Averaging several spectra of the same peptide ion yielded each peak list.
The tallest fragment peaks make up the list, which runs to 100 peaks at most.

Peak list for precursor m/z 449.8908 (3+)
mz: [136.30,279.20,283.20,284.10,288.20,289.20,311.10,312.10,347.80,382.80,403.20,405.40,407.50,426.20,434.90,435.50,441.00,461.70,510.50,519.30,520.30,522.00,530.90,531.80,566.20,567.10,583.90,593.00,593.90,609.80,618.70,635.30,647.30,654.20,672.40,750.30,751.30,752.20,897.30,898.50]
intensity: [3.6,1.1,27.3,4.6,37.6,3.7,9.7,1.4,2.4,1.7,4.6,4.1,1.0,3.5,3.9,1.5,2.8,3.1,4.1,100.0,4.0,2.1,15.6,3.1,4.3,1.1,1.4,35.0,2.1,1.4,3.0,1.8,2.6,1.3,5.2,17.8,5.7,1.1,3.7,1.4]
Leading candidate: YFDLDKYDIR (99%)
Modifications: none | Elemental formula: C63H90N14O19 | Monoisotopic mass: 1346.6507 Da | Matched intensity: 74% | Bond coverage: 8 of 9 | Protein match: Peptidoglycan-associated lipoprotein (pal, P0A912) | Position in protein: 72-81 | Species: Escherichia coli | Order not shown by the fragments: I9-R10
Ions assigned: a2 at 283.20, y2 at 288.20, b2 at 311.10, y5^2 at 347.80, y3 at 403.20, y6^2 at 405.40, b3 at 426.20, y7^2 at 461.70, y8^2 at 519.30, b8^2 at 530.90, y4 at 566.20, y4 iso1 at 567.10, y9^2 at 593.00

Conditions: Sample: Escherichia coli. The fragmentation method was CID. Expect fragment mass errors of up to 0.5 m/z.